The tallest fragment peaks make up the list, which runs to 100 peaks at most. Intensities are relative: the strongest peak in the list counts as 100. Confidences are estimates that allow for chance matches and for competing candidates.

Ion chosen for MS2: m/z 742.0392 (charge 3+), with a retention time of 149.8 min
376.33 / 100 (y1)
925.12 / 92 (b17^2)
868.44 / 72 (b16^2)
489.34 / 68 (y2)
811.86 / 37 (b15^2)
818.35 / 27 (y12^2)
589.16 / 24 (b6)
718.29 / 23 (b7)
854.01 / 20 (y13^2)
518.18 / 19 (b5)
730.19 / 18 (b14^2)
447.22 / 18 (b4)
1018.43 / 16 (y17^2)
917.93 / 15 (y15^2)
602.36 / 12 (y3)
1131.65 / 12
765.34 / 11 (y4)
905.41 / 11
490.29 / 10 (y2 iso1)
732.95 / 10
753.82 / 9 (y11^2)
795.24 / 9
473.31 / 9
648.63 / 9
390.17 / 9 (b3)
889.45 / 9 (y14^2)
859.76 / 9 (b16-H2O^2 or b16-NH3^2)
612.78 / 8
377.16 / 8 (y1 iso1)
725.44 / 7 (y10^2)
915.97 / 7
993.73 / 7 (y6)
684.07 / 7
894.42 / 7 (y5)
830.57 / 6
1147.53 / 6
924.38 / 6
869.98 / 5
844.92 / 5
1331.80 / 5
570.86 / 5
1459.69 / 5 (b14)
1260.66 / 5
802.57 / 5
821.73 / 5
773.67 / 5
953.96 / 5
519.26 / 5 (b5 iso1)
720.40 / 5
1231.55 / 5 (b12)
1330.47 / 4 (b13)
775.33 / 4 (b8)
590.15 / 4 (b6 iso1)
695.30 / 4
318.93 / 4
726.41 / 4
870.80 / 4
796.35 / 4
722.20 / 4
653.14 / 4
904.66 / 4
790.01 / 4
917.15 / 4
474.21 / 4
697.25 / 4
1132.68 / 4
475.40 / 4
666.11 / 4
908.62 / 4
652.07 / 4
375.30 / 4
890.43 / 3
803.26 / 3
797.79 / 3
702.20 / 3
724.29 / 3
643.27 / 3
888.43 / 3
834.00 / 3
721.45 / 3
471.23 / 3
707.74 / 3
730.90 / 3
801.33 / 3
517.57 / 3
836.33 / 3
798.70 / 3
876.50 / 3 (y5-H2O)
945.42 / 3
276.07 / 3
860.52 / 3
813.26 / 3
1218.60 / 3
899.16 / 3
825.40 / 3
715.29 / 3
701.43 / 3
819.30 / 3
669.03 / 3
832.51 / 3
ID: [+42.0106]-M[+15.9949]EAGAAEGDNQVVEYLLK[+229.1629] [99%]
Mods: acetylation on the N-terminus, oxidation on M1 and a TMT 6/10/11-plex tag on K18; Calculated monoisotopic mass: 2223.0932 Da; Mass error: +1.2 ppm; Share of listed intensity explained: 69%; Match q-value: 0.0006; Order not shown by the fragments: E2-A3, D9-V12

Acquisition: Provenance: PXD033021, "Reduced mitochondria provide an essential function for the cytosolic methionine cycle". Derived from Paratrimastix pyriformis. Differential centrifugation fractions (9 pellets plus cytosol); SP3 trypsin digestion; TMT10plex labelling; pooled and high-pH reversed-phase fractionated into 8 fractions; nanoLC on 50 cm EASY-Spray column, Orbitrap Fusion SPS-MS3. Sample conditions: material: cells; tmt channels: differential centrifugation subcellular fractions (LOPIT). Digestion: trypsin. MS instrument: Orbitrap Fusion | fragmentation: CID. Low-resolution MS/MS; allow 0.5 m/z on fragment masses.